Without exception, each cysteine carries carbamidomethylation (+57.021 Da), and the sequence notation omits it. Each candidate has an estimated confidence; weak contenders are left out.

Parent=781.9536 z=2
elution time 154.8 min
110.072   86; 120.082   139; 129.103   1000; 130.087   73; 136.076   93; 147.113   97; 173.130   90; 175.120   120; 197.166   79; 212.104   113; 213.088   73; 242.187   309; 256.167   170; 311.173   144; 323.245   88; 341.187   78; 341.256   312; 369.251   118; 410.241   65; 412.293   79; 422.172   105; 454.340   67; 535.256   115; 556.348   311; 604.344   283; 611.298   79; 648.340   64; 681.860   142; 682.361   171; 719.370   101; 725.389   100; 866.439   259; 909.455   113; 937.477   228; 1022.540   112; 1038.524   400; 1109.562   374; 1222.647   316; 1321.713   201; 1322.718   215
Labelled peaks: {"175.12": "y(1)", "604.34": "y(6)", "719.37": "y(7)", "866.44": "y(8)", "937.48": "y(9)", "1038.52": "y(10)", "1109.56": "y(11)", "1222.65": "y(12)", "1321.71": "y(13)", "242.19": "b(2)", "341.26": "b(3)", "454.34": "b(4)", "323.25": "b(3)-H2O", "412.29": "internal-KVLA", "120.08": "immonium F", "1322.72": "y(13) isotope"}
Proposed peptides:
* LKVLATAFDTTLGGR (0.99)
Mods: none
Formula: C70H119N19O21
Error: +6.3 ppm
Bonds covered: 9 of 14
Protein: Heat shock 70 kDa protein 4 (HSPA4, P34932)
Protein's organism: Homo sapiens
Neutral mass: 1561.893 Da
Order not shown by the fragments: L1-K2, T10-G14

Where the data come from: Organism(s): Homo sapiens. Proteolysis was carried out with trypsin. MS2 fragmentation method: HCD.